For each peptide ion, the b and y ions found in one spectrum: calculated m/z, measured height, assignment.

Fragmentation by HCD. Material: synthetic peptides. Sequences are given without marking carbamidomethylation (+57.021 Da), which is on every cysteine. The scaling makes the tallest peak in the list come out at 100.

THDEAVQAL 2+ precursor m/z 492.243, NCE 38
> 132.102 44 = y1
> 203.139 25 = y2
> 239.114 38 = b2
> 277.614 1 = b5^2
> 327.148 1 = b6^2
> 354.141 20 = b3
> 483.183 29 = b4
> 554.221 100 = b5
> 653.289 44 = b6
> 781.348 7 = b7
> 852.385 1 = b8

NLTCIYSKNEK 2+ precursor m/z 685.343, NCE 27
> 147.113 15 = y1
> 228.134 59 = b2
> 276.155 6 = y2
> 329.182 24 = b3
> 390.198 14 = y3
> 489.213 8 = b4
> 518.293 9 = y4
> 521.255 13 = y8^2
> 547.769 1 = b9^2
> 571.779 100 = y9^2
> 602.297 8 = b5
> 605.325 25 = y5
> 612.290 2 = b10^2
> 628.321 24 = y10^2
> 765.360 4 = b6
> 768.389 52 = y6
> 852.392 2 = b7
> 881.473 27 = y7
> 980.487 2 = b8
> 1041.503 53 = y8
> 1094.530 3 = b9
> 1142.551 69 = y9
> 1223.573 9 = b10

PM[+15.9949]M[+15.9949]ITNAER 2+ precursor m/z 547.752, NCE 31
> 175.119 45 = y1
> 245.095 100 = b2
> 245.124 6 = y4^2
> 304.162 7 = y2
> 375.199 11 = y3
> 392.131 29 = b3
> 425.708 15 = y7^2
> 489.242 27 = y4
> 499.226 63 = y8^2
> 505.215 17 = b4
> 590.289 92 = y5
> 703.373 71 = y6
> 720.305 9 = b6
> 850.409 91 = y7
> 920.385 10 = b8
> 997.444 32 = y8

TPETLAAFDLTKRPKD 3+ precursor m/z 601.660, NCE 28
> 134.045 9 = y1
> 199.108 40 = b2
> 262.140 3 = y2
> 322.198 2 = y5^2
> 328.150 22 = b3
> 359.193 6 = y3
> 372.722 6 = y6^2
> 429.198 10 = b4
> 429.264 20 = y7^2
> 486.777 5 = y8^2
> 515.294 6 = y4
> 542.282 6 = b5
> 560.311 11 = y9^2
> 595.830 27 = y10^2
> 613.319 5 = b6
> 631.349 61 = y11^2
> 643.389 10 = y5
> 684.356 8 = b7
> 687.891 46 = y12^2
> 738.414 83 = y13^2
> 744.436 13 = y6
> 802.936 100 = y14^2
> 851.462 32 = y15^2
> 857.520 6 = y7
> 946.452 6 = b9
> 972.547 4 = y8
> 1119.616 2 = y9

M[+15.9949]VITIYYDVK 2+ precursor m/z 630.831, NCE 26
> 147.113 5 = y1
> 246.181 17 = y2
> 247.111 55 = b2
> 360.195 54 = b3
> 361.208 8 = y3
> 461.243 8 = b4
> 507.779 2 = y8^2
> 524.271 9 = y4
> 557.313 1 = y9^2
> 574.327 3 = b5
> 687.335 32 = y5
> 800.419 21 = y6
> 901.467 95 = y7
> 1014.551 100 = y8
> 1113.619 7 = y9

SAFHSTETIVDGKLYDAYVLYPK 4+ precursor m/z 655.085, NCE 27
> 147.113 8 = y1
> 159.076 6 = b2
> 244.166 55 = y2
> 260.660 3 = y4^2
> 310.194 5 = y5^2
> 380.667 4 = b7^2
> 391.726 5 = y6^2
> 407.229 24 = y3
> 431.190 15 = b8^2
> 443.204 7 = b4
> 487.733 8 = b9^2
> 520.313 39 = y4
> 530.236 4 = b5
> 548.628 3 = y14^3
> 619.381 31 = y5
> 631.283 4 = b6
> 715.390 22 = y12^2
> 760.326 19 = b7
> 771.398 6 = y20^3
> 772.903 57 = y13^2
> 782.445 17 = y6
> 820.421 4 = y21^3
> 822.438 100 = y14^2
> 853.482 11 = y7
> 861.374 43 = b8
> 878.980 11 = y15^2
> 882.926 17 = b16^2
> 918.444 16 = b17^2
> 968.509 9 = y8
> 974.458 16 = b9
> 999.976 12 = b18^2
> 1073.526 7 = b10
> 1131.572 12 = y9
> 1188.553 3 = b11
> 1244.656 8 = y10